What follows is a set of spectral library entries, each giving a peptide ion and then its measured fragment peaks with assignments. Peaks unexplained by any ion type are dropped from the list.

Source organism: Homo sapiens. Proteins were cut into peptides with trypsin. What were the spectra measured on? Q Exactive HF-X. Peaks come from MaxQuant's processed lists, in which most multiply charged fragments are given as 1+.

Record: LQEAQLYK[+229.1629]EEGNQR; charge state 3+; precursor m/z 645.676
101.071	20	imm(Q)
112.087	7	imm(R-NH3)
136.076	17	imm(Y)
175.120	25	y1
214.156	7	a2
225.124	22	b2-NH3
230.171	100	cleaved tag
242.151	46	b2
311.136	16	internal-QEA-H2O
329.147	19	internal-QEA
371.194	13	b3
474.243	27	y4
603.287	16	y5
732.329	13	y6
1089.587	28	y7
1252.651	67	y8
1365.736	50	y9
1476.773	19	y10-NH3
1493.796	25	y10
1803.923	9	y13-H2O
Certainty: very strong

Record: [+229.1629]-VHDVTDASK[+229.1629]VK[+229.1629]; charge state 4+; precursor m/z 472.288
110.071	48	imm(H)
230.171	84	cleaved tag
233.653	40	b2++
301.244	8	a1
329.239	24	b1
376.277	25	y1
466.299	14	b2
475.345	10	y2
581.326	100	b3
631.364	6	internal-DASK[+229.1629]
652.400	13	a4
680.395	5	b4
919.636	13	y4
990.673	31	y5
1206.748	32	y7
Certainty: very strong